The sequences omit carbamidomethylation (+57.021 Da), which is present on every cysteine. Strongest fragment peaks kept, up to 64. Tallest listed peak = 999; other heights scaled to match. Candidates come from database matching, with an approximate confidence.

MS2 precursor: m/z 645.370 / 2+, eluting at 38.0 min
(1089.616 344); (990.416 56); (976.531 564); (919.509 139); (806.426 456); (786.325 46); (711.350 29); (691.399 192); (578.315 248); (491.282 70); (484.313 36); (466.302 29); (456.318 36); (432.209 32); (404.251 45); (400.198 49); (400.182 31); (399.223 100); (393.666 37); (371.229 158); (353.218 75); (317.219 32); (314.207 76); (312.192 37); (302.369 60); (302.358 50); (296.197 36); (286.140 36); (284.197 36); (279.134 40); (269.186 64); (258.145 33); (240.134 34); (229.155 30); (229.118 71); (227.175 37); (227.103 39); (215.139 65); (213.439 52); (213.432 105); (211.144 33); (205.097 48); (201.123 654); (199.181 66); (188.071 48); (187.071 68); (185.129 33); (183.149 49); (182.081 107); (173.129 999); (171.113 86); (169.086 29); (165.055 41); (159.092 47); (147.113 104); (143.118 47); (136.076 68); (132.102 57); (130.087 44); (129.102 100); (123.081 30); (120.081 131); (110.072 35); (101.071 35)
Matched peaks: y(1) = 147.11, y(3) = 317.22, y(4) = 404.25, y(5) = 491.28, y(6) = 578.32, y(7) = 691.40, y(8) = 806.43, y(9) = 919.51, y(10) = 976.53, y(11) = 1089.62, b(2) = 201.12, b(3) = 314.21, b(4) = 371.23, b(5) = 484.31, y(1)-H2O = 129.10, y(1)-NH3 = 130.09, y(2)-NH3 = 229.16, b(3)-H2O = 296.20, b(4)-H2O = 353.22, b(5)-H2O = 466.30, a(2) = 173.13, a(5) = 456.32, int LG-CO = 143.12, int LG = 171.11, int IL-CO = 199.18, int IL = 227.18, int ID = 229.12, int SAV-H2O = 240.13, int SAV = 258.15, int ILG = 284.20, int GID = 286.14, int LGID = 399.22
What it could be: {"SILGIDISSSAVK": 0.99}
Calculated monoisotopic mass: 1288.7238 Da | Intensity explained: 75% | Backbone bonds with an ion: 10 of 12 | Observed mass: 1288.725 Da | Order not shown by the fragments: S1-I2, A11-V12

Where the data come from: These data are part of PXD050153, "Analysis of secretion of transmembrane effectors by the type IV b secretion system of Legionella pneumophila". Sample origin: Legionella pneumophila. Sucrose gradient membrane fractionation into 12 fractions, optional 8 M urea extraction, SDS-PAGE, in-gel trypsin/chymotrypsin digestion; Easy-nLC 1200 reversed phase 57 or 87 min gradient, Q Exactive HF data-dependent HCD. The digest was prepared with trypsin. Fragment ions were generated by HCD.